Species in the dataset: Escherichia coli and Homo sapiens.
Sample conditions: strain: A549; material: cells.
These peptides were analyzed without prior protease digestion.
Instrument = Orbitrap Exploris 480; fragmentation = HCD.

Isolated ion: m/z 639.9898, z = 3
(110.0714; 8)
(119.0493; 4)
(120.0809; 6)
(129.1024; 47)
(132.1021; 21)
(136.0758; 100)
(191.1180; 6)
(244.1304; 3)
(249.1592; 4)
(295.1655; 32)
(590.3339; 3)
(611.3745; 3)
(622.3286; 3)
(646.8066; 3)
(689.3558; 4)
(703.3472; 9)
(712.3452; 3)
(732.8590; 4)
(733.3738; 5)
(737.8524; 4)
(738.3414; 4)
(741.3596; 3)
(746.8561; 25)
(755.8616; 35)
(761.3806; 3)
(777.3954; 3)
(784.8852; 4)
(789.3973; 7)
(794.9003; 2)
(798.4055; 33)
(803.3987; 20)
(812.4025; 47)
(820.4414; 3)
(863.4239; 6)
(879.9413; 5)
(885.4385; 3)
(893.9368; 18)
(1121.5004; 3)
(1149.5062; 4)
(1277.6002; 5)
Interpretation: AFKKDTGDTRESSSIYI 0.90
Modified residues: none
Calculated mass: 1916.9480 Da
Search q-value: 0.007
From protein: UDP-glucose 6-dehydrogenase (UGDH, O60701)
Location: 337-353
Observed mass: 1916.948 Da
Marked peaks:
y1 +I 132.1021
y2 +Y 295.1655
b5 590.3339
b8 +TGD 863.4239
b13^2 712.3452
b14^2 +S 755.8616
b15^2 +I 812.4025
b16^2 +Y 893.9368
b14-H2O^2 746.8561
b15-H2O^2 803.3987
a2 191.1180
int(KD) 244.1304
imm(F) 120.0809
imm(Y) 136.0758